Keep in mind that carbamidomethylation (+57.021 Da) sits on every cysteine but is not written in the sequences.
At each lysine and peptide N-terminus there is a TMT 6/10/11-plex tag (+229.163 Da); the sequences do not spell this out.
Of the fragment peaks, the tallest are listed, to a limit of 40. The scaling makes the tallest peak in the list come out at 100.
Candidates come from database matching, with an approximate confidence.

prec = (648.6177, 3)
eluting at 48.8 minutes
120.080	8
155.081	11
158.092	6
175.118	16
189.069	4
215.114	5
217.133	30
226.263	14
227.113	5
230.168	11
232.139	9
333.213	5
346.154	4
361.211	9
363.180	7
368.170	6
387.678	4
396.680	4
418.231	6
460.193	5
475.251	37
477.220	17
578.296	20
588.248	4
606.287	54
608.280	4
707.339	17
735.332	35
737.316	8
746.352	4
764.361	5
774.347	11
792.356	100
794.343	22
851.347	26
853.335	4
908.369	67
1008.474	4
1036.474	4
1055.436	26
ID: MGGMEGPFGGGMENMGR
Certainty: 99%
Other possibilities: none in contention
Chemical formula: C76[13C]4H127N22[15N]O25S4 | Matched intensity: 83% | Backbone bonds with an ion: 13 of 16 | Species: Homo sapiens | Measured neutral mass: 1942.831 Da
Assignments: 120.080 = immonium F, 155.081 = GP internal, 158.092 = y1-NH3+, 175.118 = y1+, 189.069 = GM internal, 215.114 = y2-NH3+, 230.168 = cleaved tag, 232.139 = y2+, 333.213 = a1+, 346.154 = y3-NH3+, 361.211 = b1+, 363.180 = y3+, 418.231 = b2+, 460.193 = y4-NH3+, 475.251 = b3+, 477.220 = y4+, 578.296 = a4+, 588.248 = y5-H2O+, 606.287 = b4+, 707.339 = a5+, 735.332 = b5+, 764.361 = a6+, 774.347 = b6-H2O+, 792.356 = b6+, 851.347 = y8+, 908.369 = y9+, 1008.474 = a8+, 1036.474 = b8+, 1055.436 = y10+

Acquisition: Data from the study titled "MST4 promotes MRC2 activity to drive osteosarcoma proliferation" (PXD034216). Source organism: Homo sapiens. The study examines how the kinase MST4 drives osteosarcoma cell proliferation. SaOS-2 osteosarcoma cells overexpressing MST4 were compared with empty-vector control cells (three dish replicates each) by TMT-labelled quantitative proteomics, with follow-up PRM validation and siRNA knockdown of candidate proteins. Conditions of this sample: strain: SaOS-2; material: osteosarcoma cells; tmt mix: MST4 overexpression and empty vector control, three replicates each. Enzyme: trypsin. Instrument: Orbitrap Fusion (fragmentation by HCD).